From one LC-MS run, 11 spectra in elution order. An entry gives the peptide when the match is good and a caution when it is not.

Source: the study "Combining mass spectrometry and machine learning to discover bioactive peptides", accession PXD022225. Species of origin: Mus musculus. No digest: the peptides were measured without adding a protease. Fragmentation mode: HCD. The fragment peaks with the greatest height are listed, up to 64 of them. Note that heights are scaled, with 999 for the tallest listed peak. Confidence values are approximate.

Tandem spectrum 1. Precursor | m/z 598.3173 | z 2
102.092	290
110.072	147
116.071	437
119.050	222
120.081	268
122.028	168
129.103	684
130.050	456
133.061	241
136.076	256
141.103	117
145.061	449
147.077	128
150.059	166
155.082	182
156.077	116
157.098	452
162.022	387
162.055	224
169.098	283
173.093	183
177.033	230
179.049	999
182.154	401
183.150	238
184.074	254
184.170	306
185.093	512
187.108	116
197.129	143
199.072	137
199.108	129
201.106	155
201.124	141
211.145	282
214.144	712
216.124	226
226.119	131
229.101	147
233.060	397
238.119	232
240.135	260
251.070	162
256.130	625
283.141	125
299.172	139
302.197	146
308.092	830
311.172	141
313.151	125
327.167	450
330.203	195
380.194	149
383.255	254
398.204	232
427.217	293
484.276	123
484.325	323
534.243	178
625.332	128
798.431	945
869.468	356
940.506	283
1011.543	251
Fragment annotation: 150.06 = y1+ +M, 798.43 = y7+, 869.47 = y8+ +A, 940.51 = y9+ +A, 1011.54 = y10+ +A, 185.09 = b2+ +SP, 256.13 = b3+ +A, 327.17 = b4+ +A, 398.20 = b5+ +A, 238.12 = b3-H2O+, 380.19 = b5-H2O+, 157.10 = a2+, 299.17 = a4+, 240.14 = internal-PAA, 283.14 = internal-QPG, 311.17 = internal-PAAA
Leading candidate: SPAAAPRQPGLM [0.90]
Calculated mass: 1194.6179 Da
Bonds covered: 5 of 11

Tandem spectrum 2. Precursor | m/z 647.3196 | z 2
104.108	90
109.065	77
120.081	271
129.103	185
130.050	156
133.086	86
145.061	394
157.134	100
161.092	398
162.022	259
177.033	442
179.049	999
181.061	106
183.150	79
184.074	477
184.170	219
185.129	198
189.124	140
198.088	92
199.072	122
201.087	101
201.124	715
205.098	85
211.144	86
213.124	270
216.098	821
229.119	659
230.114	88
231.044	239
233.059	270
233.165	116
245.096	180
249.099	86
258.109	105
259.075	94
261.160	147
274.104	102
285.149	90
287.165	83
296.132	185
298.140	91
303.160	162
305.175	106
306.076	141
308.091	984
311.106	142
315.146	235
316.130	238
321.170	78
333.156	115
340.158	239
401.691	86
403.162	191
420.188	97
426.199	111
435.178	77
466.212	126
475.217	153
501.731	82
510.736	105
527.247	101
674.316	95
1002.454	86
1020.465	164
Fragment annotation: 161.09 = y2+ +AA, 475.22 = b8++, 1020.47 = b9+ +A, 510.74 = b9++, 199.07 = b2-H2O+, 527.25 = b5-H2O+, 674.32 = b6-H2O+, 401.69 = b7-H2O++, 466.21 = b8-H2O++, 1002.45 = b9-H2O+, 501.73 = b9-H2O++, 120.08 = imm(F)
Leading candidate: ESKEAFQEALAA [0.90]
Calculated mass: 1292.6248 Da
Bonds covered: 3 of 11
Organism: Mus musculus

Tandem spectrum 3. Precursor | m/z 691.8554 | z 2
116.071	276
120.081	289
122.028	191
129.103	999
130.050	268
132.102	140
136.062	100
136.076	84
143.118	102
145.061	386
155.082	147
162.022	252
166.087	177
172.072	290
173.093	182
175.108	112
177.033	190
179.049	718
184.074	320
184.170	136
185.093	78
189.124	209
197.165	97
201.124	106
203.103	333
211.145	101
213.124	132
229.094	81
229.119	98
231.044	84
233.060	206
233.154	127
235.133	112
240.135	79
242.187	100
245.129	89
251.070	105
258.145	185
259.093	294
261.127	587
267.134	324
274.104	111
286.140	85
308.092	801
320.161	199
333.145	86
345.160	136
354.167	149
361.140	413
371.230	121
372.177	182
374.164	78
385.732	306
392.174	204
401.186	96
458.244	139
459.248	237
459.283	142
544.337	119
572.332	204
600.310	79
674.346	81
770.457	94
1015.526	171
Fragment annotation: 166.09 = y1+ +F, 267.13 = y2+ +T, 242.19 = b2+ +KL, 371.23 = b3+ +E, 1015.53 = b9+, 320.16 = b6-H2O++, 600.31 = b11-H2O++, 120.08 = imm(F)
Leading candidate: KLEGDNKMVTTF [0.90]
Calculated mass: 1381.6912 Da
Bonds covered: 5 of 11
Organism: Mus musculus

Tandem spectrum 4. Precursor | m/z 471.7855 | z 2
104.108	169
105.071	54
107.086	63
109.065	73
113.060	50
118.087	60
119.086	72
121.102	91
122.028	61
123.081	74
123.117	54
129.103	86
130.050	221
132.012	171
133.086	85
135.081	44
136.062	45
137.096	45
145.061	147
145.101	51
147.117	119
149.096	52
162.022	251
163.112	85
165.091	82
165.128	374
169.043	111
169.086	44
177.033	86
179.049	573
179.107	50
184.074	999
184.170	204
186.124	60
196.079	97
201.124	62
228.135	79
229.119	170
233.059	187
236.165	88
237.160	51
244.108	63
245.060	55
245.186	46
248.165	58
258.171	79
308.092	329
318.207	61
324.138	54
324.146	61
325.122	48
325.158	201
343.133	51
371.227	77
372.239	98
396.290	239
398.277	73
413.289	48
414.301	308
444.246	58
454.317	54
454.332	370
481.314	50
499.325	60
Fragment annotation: 118.09 = y1+ +V, 444.25 = y4+ +PTQ, 186.12 = b2+ +GK, 398.28 = b4+ +VL, 499.33 = b5+ +T, 228.14 = y2-H2O+, 229.12 = y2-NH3+, 481.31 = b5-H2O+
Leading candidate: GKVLTPTQV [0.90]
Calculated mass: 941.5546 Da
Bonds covered: 4 of 8
Organism: Mus musculus

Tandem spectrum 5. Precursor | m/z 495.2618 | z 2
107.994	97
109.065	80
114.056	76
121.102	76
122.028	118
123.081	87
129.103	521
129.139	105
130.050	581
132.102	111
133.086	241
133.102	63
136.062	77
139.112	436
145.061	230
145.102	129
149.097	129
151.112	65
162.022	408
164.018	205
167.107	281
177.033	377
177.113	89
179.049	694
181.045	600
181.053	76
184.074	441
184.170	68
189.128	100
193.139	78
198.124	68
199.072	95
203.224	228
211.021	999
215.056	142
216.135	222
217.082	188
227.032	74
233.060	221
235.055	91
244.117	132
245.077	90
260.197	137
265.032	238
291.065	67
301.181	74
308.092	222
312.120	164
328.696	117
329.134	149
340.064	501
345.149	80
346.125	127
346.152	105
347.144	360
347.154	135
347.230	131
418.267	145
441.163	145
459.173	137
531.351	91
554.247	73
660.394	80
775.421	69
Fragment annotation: 132.10 = y1+ +L, 260.20 = y2+ +K, 347.23 = y3+ +S, 418.27 = y4+ +A, 531.35 = y5+ +L, 660.39 = y6+ +E, 775.42 = y7+ +D, 114.06 = b1+ +[+42.0106]-A, 459.17 = b4+ +TDE, 312.12 = b3-H2O+, 441.16 = b4-H2O+, 554.25 = b5-H2O+
Leading candidate: [+42.0106]-ATDELASKL [0.90]
Calculated mass: 988.5077 Da
Bonds covered: 8 of 8
Organism: Mus musculus

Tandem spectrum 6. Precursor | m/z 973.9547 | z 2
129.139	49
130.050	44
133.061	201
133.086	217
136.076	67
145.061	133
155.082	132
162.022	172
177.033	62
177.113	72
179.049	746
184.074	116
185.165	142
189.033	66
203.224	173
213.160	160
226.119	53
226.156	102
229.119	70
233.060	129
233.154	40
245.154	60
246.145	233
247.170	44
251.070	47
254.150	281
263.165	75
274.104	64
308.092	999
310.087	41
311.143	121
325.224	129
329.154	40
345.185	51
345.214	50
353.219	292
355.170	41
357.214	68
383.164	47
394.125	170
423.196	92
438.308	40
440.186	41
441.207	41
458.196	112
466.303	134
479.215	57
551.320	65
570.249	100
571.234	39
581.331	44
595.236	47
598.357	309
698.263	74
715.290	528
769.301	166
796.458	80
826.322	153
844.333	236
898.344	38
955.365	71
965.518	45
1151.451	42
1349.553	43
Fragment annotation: 133.06 = y1+ +N, 246.15 = y2+ +I, 345.21 = y3+ +V, 598.36 = y6+ +PGV, 796.46 = y8+ +PT, 394.13 = b3+ +YDD, 1151.45 = b10+, 1349.55 = b12+ +PT, 229.12 = y2-NH3+, 581.33 = y6-NH3+, 136.08 = imm(Y)
Leading candidate: YDDIANSEENPTPGVVIN [0.90]
Calculated mass: 1945.8905 Da
Bonds covered: 6 of 17
Organism: Mus musculus

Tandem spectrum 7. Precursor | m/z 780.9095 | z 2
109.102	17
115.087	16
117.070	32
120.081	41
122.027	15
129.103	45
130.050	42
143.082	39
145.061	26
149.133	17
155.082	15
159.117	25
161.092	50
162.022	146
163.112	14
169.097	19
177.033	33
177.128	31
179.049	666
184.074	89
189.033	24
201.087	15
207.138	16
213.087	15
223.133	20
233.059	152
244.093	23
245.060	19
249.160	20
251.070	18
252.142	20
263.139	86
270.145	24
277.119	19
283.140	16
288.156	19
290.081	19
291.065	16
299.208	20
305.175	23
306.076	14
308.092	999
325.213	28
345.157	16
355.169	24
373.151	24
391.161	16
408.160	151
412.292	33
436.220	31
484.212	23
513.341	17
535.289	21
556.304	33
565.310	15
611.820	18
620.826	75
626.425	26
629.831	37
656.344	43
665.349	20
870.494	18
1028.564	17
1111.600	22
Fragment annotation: 161.09 = y2+ +AA, 299.21 = b3+ +KAV, 412.29 = b4+ +L, 513.34 = b5+ +T, 626.43 = b6+ +I, 870.49 = b8+ +DE, 1028.56 = b10+ +TG, 565.31 = b11++ +T, 629.83 = b12++ +E, 665.35 = b13++ +A, 143.08 = y2-H2O+, 1111.60 = b11-H2O+, 556.30 = b11-H2O++, 620.83 = b12-H2O++, 656.34 = b13-H2O++
Leading candidate: KAVLTIDETGTEAAAA [0.90]
Calculated mass: 1559.8043 Da
Bonds covered: 10 of 15

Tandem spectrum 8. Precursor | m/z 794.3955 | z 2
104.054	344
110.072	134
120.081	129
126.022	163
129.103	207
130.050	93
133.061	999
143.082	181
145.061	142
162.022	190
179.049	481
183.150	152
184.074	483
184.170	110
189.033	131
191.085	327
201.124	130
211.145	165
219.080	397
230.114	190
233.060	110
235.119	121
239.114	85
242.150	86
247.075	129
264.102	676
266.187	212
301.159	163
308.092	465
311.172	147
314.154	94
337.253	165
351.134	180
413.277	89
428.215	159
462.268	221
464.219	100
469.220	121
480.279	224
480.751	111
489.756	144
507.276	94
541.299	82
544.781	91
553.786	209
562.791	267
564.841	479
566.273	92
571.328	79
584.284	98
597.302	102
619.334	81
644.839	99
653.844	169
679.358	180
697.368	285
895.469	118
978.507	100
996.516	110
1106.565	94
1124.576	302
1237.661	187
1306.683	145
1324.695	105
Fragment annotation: 133.06 = y1+ +N, 264.10 = y2+ +M, 351.13 = y3+ +S, 464.22 = y4+ +L, 211.15 = b2+ +LP, 697.37 = b6+, 895.47 = b8+ +PT, 996.52 = b9+ +T, 1124.58 = b10+ +Q, 562.79 = b10++, 1237.66 = b11+ +L, 619.33 = b11++, 1324.70 = b12+ +S, 247.08 = y2-NH3+, 679.36 = b6-H2O+, 978.51 = b9-H2O+, 489.76 = b9-H2O++, 1106.57 = b10-H2O+, 553.79 = b10-H2O++, 1306.68 = b12-H2O+, 653.84 = b12-H2O++, 183.15 = a2+, 191.09 = internal-SM-CO, 201.12 = internal-LS, 219.08 = internal-SM, 230.11 = internal-TQ, 235.12 = internal-PH, 239.11 = internal-HT, 242.15 = internal-QL, 428.22 = internal-PTTQ, 541.30 = internal-PTTQL, 584.28 = internal-PHTFT, 104.05 = imm(M), 110.07 = imm(H), 120.08 = imm(F)
Leading candidate: LPHTFTPTTQLSMN [0.99]
Calculated mass: 1586.7763 Da
Bonds covered: 8 of 13

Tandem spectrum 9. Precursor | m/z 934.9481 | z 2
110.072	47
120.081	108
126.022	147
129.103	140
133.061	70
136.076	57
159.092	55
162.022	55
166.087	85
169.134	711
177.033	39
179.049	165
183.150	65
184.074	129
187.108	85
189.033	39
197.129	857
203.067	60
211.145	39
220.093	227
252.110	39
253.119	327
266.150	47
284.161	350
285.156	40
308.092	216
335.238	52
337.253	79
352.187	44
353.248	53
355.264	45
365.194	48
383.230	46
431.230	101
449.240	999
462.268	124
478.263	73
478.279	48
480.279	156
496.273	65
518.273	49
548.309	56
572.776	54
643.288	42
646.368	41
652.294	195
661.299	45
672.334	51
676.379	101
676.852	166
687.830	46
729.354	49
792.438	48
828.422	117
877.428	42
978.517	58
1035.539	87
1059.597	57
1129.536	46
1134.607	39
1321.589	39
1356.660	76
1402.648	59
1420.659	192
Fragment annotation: 166.09 = y1+ +F, 253.12 = y2+ +S, 352.19 = y3+ +V, 449.24 = y4+ +P, 548.31 = y5+ +V, 672.33 = b7+, 729.35 = b8+ +G, 828.42 = b9+ +V, 1321.59 = b14+, 661.30 = b14++, 1420.66 = b15+ +V, 431.23 = y4-H2O+, 652.29 = b14-H2O++, 1356.66 = b15-CH4SO+, 1402.65 = b15-H2O+, 129.10 = a2+, 266.15 = internal-PVS-H2O, 284.16 = internal-PVS, 383.23 = internal-VPVS, 120.08 = imm(F)
Leading candidate: VGGTNDKGVGM[+15.9949]GMTVPVSF [0.45]; else VGGTNDKGVGMGM[+15.9949]TVPVSF [0.45]
Organism: Mus musculus

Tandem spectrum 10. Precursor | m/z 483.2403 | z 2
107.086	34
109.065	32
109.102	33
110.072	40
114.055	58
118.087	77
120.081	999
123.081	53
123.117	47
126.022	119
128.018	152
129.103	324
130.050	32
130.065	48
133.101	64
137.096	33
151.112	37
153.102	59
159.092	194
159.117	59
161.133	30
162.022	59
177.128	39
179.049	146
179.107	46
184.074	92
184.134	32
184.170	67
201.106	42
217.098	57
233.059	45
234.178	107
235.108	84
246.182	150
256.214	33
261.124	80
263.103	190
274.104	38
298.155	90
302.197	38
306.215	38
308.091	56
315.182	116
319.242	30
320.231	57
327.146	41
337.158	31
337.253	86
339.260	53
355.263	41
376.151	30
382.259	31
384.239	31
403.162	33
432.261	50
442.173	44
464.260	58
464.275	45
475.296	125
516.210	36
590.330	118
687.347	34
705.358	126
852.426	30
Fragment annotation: 118.09 = y1+ +V, 246.18 = y2+ +K, 432.26 = y3+ +W, 590.33 = y5+ +GT, 705.36 = y6+ +D, 852.43 = y7+ +F, 114.06 = b1+ +[+42.0106]-A, 261.12 = b2+ +F, 376.15 = b3+ +D, 687.35 = y6-H2O+, 516.21 = b5-H2O+, 274.10 = internal-DGT, 120.08 = imm(F), 159.09 = imm(W)
Leading candidate: [+42.0106]-AFDGTWKV [0.99]
Calculated mass: 964.4654 Da
Bonds covered: 6 of 7
Organism: Mus musculus

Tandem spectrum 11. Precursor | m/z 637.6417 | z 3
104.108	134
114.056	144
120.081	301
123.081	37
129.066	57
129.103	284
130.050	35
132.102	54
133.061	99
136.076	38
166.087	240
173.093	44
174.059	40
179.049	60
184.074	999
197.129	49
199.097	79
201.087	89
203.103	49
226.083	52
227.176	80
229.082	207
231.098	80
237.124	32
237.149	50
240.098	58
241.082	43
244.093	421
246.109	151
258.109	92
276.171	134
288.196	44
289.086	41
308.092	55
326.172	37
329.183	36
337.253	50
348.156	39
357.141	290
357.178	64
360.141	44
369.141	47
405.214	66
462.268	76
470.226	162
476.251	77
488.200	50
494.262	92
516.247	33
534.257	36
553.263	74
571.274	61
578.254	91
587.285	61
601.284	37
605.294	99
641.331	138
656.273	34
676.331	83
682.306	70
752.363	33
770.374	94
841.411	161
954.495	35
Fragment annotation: 166.09 = y1+ +F, 237.12 = y2+ +A, 494.26 = y4+ +KE, 641.33 = y5+ +F, 770.37 = y6+ +E, 841.41 = y7+ +A, 954.50 = y8+ +I, 114.06 = b1+ +[+42.0106]-A, 229.08 = b2+ +D, 357.14 = b3+ +Q, 470.23 = b4+ +L, 571.27 = b5+ +T, 348.16 = y3-H2O+, 476.25 = y4-H2O+, 752.36 = y6-H2O+, 553.26 = b5-H2O+, 682.31 = b6-H2O+, 201.09 = a2+, 329.18 = internal-KEA, 357.18 = internal-DQL, 360.14 = internal-TEE, 405.21 = internal-EFK, 488.20 = internal-TEEQ, 534.26 = internal-EFKE, 120.08 = imm(F)
Leading candidate: [+42.0106]-ADQLTEEQIAEFKEAF [0.99]
Calculated mass: 1909.8945 Da
Bonds covered: 12 of 15